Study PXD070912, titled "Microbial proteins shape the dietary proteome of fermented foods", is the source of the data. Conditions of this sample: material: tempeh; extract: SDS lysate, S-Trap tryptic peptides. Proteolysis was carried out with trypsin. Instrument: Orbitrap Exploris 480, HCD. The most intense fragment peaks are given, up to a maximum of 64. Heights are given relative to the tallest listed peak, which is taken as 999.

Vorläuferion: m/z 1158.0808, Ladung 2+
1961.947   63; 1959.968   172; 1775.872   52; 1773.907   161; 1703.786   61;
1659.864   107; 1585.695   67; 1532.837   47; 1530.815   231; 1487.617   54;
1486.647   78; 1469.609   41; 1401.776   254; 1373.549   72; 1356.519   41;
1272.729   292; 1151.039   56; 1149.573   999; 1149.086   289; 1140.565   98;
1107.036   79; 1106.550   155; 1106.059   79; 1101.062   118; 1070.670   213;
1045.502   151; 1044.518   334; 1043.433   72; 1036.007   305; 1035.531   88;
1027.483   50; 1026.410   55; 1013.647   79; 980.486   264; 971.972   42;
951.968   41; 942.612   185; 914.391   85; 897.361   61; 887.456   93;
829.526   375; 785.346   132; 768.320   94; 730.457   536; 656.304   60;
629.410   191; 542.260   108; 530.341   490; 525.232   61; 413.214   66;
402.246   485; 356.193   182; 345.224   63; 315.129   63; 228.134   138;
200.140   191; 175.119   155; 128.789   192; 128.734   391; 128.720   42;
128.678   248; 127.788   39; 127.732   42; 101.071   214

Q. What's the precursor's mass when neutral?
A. Mass (neutral) 2314.147 Da, computed as (m/z − 1.00728) × 2.

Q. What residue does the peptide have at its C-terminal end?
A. Arginine, R.

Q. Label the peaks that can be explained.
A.
m/z 175.119: y1
m/z 345.224: y3
m/z 402.246: y4
m/z 530.341: y5
m/z 629.410: y6
m/z 730.457: y7
m/z 829.526: y8
m/z 942.612: y9
m/z 1013.647: y10
m/z 1070.670: y11
m/z 1272.729: y13
m/z 1401.776: y14
m/z 1530.815: y15
m/z 1659.864: y16
m/z 1773.907: y17
m/z 887.456: y17^2
m/z 951.968: y18^2
m/z 1959.968: y19
m/z 980.486: y19^2
m/z 1044.518: y20^2
m/z 1101.062: y21^2
m/z 228.134: b2
m/z 356.193: b3
m/z 413.214: b4
m/z 542.260: b5
m/z 656.304: b6
m/z 785.346: b7
m/z 914.391: b8
m/z 1043.433: b9
m/z 1373.549: b13
m/z 1486.647: b14
m/z 1585.695: b15
m/z 971.972: y19-17^2
m/z 1036.007: y20-17^2
m/z 525.232: b5-17
m/z 768.320: b7-17
m/z 897.361: b8-17
m/z 1026.410: b9-17
m/z 1356.519: b13-17
m/z 1469.609: b14-17
m/z 200.140: a2
m/z 1149.086: precursor-18^2
m/z 1149.573: precursor-17^2
m/z 315.129: internal QGE
m/z 101.071: imm Q

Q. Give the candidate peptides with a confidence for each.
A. NLQGENEEEDSGAIVTVKGGLR - very strong

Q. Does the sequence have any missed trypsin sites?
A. Yes: after K18 (1 in all).

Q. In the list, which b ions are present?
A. b2, b3, b4, b5, b6, b7, b8, b9, b13, b14 and b15.